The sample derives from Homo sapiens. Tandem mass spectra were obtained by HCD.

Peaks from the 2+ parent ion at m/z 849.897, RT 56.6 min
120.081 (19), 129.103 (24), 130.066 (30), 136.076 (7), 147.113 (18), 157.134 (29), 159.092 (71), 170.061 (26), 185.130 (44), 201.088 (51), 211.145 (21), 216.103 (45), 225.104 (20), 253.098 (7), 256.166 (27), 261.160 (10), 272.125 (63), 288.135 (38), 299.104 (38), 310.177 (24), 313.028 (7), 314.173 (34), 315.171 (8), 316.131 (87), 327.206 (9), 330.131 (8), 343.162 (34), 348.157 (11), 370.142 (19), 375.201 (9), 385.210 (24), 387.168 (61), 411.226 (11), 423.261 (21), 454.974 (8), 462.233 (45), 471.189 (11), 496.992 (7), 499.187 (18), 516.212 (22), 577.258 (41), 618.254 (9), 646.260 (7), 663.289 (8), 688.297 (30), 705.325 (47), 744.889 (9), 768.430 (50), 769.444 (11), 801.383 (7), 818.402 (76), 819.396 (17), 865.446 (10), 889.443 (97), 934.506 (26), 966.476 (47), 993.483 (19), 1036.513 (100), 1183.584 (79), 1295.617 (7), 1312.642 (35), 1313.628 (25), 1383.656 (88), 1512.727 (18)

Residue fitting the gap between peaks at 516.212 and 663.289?
A difference of 147.077 is observed; it matches phenylalanine (F), residue mass 147.068.

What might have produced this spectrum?
WEAEFFALQDSNNK - confident, 99%

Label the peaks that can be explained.
| m/z | ion |
|---|---|
| 120.08 | immonium F |
| 129.10 | y1-H2O |
| 147.11 | y1 |
| 157.13 | AL-CO internal |
| 159.09 | immonium W |
| 185.13 | AL internal |
| 201.09 | EA internal |
| 261.16 | y2 |
| 288.14 | a2 |
| 316.13 | b2 |
| 330.13 | EAE internal |
| 348.16 | AEF internal |
| 375.20 | y3 |
| 387.17 | b3 |
| 462.23 | y4 |
| 516.21 | b4 |
| 577.26 | y5 |
| 663.29 | b5 |
| 688.30 | y6-NH3 |
| 705.33 | y6 |
| 801.38 | y7-NH3 |
| 818.40 | y7 |
| 889.44 | y8 |
| 1036.51 | y9 |
| 1183.58 | y10 |
| 1295.62 | y11-NH3 |
| 1312.64 | y11 |
| 1383.66 | y12 |
| 1512.73 | y13 |

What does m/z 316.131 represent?
Assignment for m/z 316.131: b2, i.e. the first 2 residues (WE), charge 1+.